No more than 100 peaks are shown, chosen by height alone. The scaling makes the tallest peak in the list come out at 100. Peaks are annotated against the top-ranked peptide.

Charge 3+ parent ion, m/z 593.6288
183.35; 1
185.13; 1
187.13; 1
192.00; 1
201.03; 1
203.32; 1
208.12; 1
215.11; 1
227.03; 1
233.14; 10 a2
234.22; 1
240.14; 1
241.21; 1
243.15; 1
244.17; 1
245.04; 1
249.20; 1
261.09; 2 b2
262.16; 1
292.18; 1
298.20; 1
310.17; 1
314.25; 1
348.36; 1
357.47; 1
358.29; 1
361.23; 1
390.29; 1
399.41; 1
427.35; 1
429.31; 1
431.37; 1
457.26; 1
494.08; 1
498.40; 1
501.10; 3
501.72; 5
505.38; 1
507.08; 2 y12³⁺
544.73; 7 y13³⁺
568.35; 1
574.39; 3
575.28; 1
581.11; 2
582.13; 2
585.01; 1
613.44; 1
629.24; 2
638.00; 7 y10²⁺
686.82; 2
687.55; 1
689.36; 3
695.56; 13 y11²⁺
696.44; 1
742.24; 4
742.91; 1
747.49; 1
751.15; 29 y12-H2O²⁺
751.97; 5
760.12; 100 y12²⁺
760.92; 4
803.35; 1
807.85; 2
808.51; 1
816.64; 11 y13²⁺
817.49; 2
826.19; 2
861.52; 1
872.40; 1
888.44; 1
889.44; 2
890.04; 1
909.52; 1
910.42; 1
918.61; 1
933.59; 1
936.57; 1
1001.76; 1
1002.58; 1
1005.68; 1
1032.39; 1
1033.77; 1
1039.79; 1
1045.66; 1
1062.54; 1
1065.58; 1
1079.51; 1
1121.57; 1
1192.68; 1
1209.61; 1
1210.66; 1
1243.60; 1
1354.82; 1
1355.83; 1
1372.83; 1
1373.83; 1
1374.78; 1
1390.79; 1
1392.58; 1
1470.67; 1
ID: FIEDNKNGFKEFYK
Certainty: 99%
Runners-up: none in contention
Mods: none; Chemical formula: C84H119N19O24; Calculated monoisotopic mass: 1777.8675 Da; Precursor error: -1.7 ppm; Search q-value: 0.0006; Protein match: Ketol-acid reductoisomerase (NADP(+)) (ilvC, A6QIQ2); Location: 290-303; Protein's organism: Staphylococcus aureus; Measured neutral mass: 1777.865 Da; Order taken from the database: N5-K14

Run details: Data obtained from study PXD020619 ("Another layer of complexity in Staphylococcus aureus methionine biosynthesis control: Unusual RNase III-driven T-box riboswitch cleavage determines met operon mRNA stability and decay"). Derived from Staphylococcus aureus subsp. aureus str. Newman. Conditions of this sample: strain: Newman; material: cells; medium: chemically defined medium without methionine; treatment: methionine addition after methionine deprivation; dose: 10 mM methionine. The digest was prepared with trypsin. Fragment tolerance: 0.5 m/z.